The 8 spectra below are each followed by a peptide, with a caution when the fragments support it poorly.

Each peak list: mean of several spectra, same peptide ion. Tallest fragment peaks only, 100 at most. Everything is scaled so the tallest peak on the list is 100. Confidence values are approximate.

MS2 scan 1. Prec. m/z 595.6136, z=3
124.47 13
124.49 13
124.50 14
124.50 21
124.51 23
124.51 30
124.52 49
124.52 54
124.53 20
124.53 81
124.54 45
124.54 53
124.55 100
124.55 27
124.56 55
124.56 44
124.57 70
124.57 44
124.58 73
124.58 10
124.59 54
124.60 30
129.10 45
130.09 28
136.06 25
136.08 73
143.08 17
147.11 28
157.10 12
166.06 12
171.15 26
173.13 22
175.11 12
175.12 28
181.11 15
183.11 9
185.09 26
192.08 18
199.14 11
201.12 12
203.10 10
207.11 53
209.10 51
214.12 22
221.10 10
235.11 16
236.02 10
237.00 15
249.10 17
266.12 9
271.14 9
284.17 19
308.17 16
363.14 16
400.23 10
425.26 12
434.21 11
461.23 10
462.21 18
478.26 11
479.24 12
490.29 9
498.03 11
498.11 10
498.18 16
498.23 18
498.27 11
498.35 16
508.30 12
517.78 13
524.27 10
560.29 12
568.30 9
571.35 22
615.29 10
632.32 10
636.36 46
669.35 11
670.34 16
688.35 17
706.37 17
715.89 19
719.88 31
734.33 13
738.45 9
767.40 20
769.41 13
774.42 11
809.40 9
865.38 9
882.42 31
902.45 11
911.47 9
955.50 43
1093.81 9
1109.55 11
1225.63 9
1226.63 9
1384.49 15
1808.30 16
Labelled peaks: [(175.12, "y1"), (425.26, "y3"), (734.33, "y6"), (865.38, "y7"), (266.12, "b2"), (479.24, "b4"), (706.37, "b7"), (508.30, "y4-H3PO4"), (636.36, "y6-H3PO4"), (767.40, "y7-H3PO4"), (882.42, "y8-H3PO4"), (1109.55, "y11-H3PO4"), (249.10, "b2-NH3"), (124.56, "b2-H2O^2+"), (363.14, "b3-NH3"), (461.23, "b4-H2O"), (462.21, "b4-NH3"), (560.29, "b5-H2O"), (632.32, "b6-NH3"), (688.35, "b7-H2O"), (902.45, "b9-H2O")]
Top candidate: QHNVVAGVDMGAT[Phospho]HIR
Confidence in the match: 0.99
Source protein: D-allose kinase (alsK, P32718)

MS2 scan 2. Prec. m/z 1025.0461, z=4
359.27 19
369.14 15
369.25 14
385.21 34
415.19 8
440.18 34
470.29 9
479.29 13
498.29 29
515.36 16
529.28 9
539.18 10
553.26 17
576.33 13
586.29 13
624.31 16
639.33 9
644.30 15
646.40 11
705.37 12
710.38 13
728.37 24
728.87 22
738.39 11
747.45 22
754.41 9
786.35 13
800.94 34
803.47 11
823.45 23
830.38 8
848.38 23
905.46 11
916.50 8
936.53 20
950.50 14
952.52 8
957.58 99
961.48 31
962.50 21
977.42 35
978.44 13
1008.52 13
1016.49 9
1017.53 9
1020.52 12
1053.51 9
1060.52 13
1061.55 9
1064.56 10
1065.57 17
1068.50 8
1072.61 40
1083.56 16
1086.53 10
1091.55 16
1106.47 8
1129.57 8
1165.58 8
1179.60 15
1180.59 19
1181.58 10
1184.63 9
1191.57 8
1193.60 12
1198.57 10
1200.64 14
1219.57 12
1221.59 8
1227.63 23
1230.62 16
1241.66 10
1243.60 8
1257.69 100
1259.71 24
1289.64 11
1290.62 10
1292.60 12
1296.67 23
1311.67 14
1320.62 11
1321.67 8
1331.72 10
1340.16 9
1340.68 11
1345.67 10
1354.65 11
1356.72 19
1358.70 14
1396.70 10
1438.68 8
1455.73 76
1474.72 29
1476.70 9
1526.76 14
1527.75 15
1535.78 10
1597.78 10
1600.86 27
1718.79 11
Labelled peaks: [(576.33, "y5"), (803.47, "y7"), (950.50, "y8"), (1064.56, "y9"), (1227.63, "y10"), (1358.70, "y11"), (1455.73, "y12"), (728.37, "y12^2+"), (1526.76, "y13"), (1597.78, "y14"), (905.46, "y16^2+"), (754.41, "b7"), (1198.57, "b11"), (1311.67, "b12"), (1321.67, "b25^2+"), (1340.68, "y11-H2O"), (1438.68, "y12-NH3"), (1060.52, "y19-NH3^2+"), (369.14, "b3-NH3"), (440.18, "b4-NH3"), (553.26, "b5-NH3"), (624.31, "b6-NH3"), (823.45, "b8-H2O"), (1068.50, "b10-NH3"), (1180.59, "b11-H2O"), (1181.58, "b11-NH3"), (1241.66, "b23-H2O^2+"), (1020.52, "precursor-H2O^4+"), (369.25, "internal ALAL"), (385.21, "internal EALA"), (728.87, "y12^2+ isotope"), (1527.75, "y13 isotope")]
Top candidate: QQEALALSDELIAELKAHDVIVIAAPMYNFNISTQLK
Confidence in the match: 0.90
Source protein: FMN-dependent NADH:quinone oxidoreductase (azoR, P41407)

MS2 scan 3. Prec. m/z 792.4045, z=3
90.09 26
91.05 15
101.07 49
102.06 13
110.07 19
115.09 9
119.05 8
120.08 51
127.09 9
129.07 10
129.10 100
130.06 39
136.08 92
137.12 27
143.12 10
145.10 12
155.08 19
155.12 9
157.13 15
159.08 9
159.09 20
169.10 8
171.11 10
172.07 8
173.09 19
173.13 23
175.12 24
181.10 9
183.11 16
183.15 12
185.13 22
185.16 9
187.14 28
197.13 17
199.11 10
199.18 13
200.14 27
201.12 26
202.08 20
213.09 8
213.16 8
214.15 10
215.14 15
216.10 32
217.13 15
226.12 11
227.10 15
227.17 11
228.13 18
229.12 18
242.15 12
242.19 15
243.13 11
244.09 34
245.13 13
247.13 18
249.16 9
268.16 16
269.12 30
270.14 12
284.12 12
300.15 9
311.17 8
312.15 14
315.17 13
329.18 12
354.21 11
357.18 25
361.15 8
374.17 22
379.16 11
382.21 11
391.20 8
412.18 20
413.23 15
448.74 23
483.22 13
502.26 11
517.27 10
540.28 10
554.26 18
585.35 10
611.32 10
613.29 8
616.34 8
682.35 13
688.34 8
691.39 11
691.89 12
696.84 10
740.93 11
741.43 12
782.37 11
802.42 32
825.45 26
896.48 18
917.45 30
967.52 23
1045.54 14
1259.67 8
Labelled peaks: [(175.12, "y1"), (517.27, "y4"), (616.34, "y5"), (802.42, "y6"), (917.45, "y7"), (1045.54, "y8"), (1259.67, "y10"), (226.12, "b2"), (101.07, "a1"), (102.06, "immonium E"), (136.08, "immonium Y"), (159.09, "immonium W")]
Top candidate: QPGNIVTN[Deamidated]GAYTLKDWVVNER
Confidence in the match: 0.80
Runners-up: QPGN[Deamidated]IVTNGAYTLKDWVVNER - 0.10
Too few site-determining ions to place the modification firmly.
Source protein: Periplasmic oligopeptide-binding protein OppA (oppA, P23843)

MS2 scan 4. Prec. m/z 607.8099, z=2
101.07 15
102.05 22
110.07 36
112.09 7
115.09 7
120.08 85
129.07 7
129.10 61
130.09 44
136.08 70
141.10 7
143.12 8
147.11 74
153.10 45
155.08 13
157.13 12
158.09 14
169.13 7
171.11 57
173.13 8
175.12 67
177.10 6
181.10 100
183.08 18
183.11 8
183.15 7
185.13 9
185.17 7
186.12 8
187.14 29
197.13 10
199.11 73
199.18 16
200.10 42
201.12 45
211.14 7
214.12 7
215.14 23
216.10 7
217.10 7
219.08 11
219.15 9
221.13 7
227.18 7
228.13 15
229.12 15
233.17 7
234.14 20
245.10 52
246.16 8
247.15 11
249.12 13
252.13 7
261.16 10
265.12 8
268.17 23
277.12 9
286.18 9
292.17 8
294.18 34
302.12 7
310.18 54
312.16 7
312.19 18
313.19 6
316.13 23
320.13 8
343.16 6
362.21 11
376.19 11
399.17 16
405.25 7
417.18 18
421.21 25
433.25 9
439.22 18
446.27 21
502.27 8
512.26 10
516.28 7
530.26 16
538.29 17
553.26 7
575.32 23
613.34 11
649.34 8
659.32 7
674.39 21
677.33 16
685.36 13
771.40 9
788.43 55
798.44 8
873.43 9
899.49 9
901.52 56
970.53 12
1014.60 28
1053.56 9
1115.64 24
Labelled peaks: [(147.11, "y1"), (310.18, "y2"), (439.22, "y3"), (538.29, "y4"), (685.36, "y5"), (798.44, "y6"), (899.49, "y7"), (970.53, "y8"), (245.10, "b2"), (316.13, "b3"), (417.18, "b4"), (530.26, "b5"), (677.33, "b6"), (129.10, "y1-H2O"), (130.09, "y1-NH3"), (292.17, "y2-H2O"), (421.21, "y3-H2O"), (1053.56, "y9-CH4SO"), (181.10, "b2-CH4SO"), (252.13, "b3-CH4SO"), (399.17, "b4-H2O"), (512.26, "b5-H2O"), (613.34, "b6-CH4SO"), (659.32, "b6-H2O"), (217.10, "a2"), (502.27, "a5"), (649.34, "a6"), (268.17, "internal ATL-H2O"), (286.18, "internal ATL"), (302.12, "internal M[Oxidation]AT-H2O"), (320.13, "internal M[Oxidation]AT"), (362.21, "internal TLF"), (376.19, "internal FVE"), (433.25, "internal ATLF"), (102.05, "immonium E"), (120.08, "immonium F"), (136.08, "immonium Y")]
Top candidate: PM[Oxidation]ATLFVEYK
Confidence in the match: 0.99
Source protein: Protein translocase subunit SecD (secD, P0AG90)

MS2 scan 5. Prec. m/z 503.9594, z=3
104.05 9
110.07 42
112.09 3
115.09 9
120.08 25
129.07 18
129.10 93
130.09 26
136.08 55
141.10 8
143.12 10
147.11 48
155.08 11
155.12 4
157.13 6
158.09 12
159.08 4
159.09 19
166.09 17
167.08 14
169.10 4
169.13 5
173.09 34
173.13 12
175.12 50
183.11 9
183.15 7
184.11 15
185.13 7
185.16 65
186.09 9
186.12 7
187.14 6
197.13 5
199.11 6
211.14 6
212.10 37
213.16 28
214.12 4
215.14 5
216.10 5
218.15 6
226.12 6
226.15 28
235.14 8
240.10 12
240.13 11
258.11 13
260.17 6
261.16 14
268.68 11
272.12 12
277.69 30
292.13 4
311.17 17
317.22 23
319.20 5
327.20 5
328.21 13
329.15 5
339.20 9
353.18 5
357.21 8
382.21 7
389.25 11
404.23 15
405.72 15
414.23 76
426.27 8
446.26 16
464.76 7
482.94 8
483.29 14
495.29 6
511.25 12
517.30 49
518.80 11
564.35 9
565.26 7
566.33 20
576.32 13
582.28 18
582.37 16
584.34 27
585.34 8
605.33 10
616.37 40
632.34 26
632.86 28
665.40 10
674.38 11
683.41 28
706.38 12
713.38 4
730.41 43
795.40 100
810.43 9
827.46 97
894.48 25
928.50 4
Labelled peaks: [(147.11, "y1"), (317.22, "y3"), (446.26, "y4"), (517.30, "y5"), (616.37, "y6"), (730.41, "y7"), (827.46, "y8"), (414.23, "y8^2+"), (928.50, "y9"), (464.76, "y9^2+"), (226.15, "b2"), (483.29, "b5"), (582.37, "b6"), (683.41, "b7"), (129.10, "y1-H2O"), (130.09, "y1-NH3"), (713.38, "y7-NH3"), (810.43, "y8-NH3"), (405.72, "y8-NH3^2+"), (183.11, "b4-NH3^2+"), (564.35, "b6-H2O"), (665.40, "b7-H2O"), (272.12, "internal AEA"), (311.17, "internal PNV"), (357.21, "internal VGTV"), (382.21, "internal PNVA"), (511.25, "internal PNVAE"), (582.28, "internal PNVAEA")]
Top candidate: PKVGTVTPNVAEAVK
Confidence in the match: 0.99
Source protein: Large ribosomal subunit protein uL1 (rplA, P0A7L0)

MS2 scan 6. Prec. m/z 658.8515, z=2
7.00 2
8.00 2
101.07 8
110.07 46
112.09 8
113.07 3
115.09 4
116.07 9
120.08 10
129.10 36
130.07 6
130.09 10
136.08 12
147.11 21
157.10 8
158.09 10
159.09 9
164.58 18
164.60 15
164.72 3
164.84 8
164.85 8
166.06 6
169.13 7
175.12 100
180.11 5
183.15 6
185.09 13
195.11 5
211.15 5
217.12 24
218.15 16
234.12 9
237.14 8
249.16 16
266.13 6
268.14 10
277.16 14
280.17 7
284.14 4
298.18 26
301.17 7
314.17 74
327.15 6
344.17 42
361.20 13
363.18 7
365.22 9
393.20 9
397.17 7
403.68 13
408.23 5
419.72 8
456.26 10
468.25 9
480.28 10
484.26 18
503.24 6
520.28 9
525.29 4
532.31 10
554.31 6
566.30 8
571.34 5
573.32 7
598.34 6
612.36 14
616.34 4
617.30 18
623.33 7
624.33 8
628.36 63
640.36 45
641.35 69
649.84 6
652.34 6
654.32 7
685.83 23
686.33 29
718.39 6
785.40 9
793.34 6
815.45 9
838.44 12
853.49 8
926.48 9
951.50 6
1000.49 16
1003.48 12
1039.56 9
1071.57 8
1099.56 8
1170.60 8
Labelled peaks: [(147.11, "y1"), (218.15, "y2"), (532.31, "y5"), (525.29, "y10^2+"), (268.14, "b2"), (686.33, "b6"), (785.40, "b7"), (393.20, "b7^2+"), (1000.49, "b9"), (1099.56, "b10"), (1170.60, "b11"), (129.10, "y1-H2O"), (130.09, "y1-NH3"), (1071.57, "a10"), (101.07, "immonium Q"), (112.09, "immonium R-NH3"), (136.08, "immonium Y")]
Top candidate: Q[Gln->pyro-Glu]RSPAYVSQVAK
Confidence in the match: 0.90
Source protein: Ubiquinone biosynthesis protein UbiU (ubiU, P45527)

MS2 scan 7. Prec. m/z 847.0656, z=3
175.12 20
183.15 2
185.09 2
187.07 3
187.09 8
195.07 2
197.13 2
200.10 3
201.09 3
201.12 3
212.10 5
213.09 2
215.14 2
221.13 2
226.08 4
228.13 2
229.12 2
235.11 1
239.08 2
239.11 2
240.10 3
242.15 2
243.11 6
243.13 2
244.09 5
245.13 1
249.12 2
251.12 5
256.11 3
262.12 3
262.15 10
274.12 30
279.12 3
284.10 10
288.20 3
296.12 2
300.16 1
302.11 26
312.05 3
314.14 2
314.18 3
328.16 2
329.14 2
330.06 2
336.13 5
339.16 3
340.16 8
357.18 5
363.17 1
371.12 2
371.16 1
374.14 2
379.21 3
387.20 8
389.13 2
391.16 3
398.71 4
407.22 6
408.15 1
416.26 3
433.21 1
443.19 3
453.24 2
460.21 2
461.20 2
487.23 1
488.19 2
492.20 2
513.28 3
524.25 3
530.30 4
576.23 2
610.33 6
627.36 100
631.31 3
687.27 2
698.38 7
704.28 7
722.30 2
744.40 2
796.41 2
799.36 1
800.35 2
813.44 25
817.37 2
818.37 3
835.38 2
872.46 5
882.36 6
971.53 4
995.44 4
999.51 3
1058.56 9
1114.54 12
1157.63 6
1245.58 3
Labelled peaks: [(175.12, "y1"), (288.20, "y2"), (416.26, "y3"), (530.30, "y4"), (627.36, "y5"), (314.18, "y5^2+"), (813.44, "y6"), (407.22, "y6^2+"), (999.51, "y7"), (1114.54, "y8"), (243.11, "b3"), (391.16, "b8^2+"), (513.28, "y4-NH3"), (610.33, "y5-NH3"), (796.41, "y6-NH3"), (398.71, "y6-NH3^2+"), (226.08, "b3-NH3"), (576.23, "b13-NH3^2+"), (200.10, "internal AGA"), (212.10, "internal PN"), (242.15, "internal QL"), (244.09, "internal DQ"), (274.12, "internal DW-CO"), (302.11, "internal DW"), (340.16, "internal PNQ"), (453.24, "internal PNQL"), (488.19, "internal DWW")]
Top candidate: QGGHDQSAGAGTTTRDWWPNQLR
Confidence in the match: 0.90
Source protein: Catalase-peroxidase (katG, P13029)

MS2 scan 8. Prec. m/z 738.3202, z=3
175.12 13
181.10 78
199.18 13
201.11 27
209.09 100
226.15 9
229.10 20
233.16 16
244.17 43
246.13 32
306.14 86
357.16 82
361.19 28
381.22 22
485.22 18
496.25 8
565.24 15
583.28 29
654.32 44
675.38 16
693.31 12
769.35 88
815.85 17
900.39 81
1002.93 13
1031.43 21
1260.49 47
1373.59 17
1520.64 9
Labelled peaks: [(244.17, "y2"), (381.22, "y3"), (496.25, "y4"), (583.28, "y5"), (654.32, "y6"), (769.35, "y7"), (900.39, "y8"), (1031.43, "y9"), (1260.49, "y11"), (1373.59, "y12"), (1520.64, "y13"), (1002.93, "y17^2+"), (209.09, "b2"), (306.14, "b3"), (565.24, "b5"), (693.31, "b6"), (226.15, "y2-H2O"), (815.85, "y14-H2O^2+"), (181.10, "a2"), (201.11, "internal PM-CO"), (229.10, "internal PM"), (357.16, "internal PMQ"), (485.22, "internal PMQQ")]
Top candidate: Q[Gln->pyro-Glu]PPMQQFIDNMMDASDHPK
Confidence in the match: 0.99
Source protein: Putative oxidoreductase YgfK (ygfK, Q46811)

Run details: Species: Escherichia coli. Fragmentation was carried out by HCD.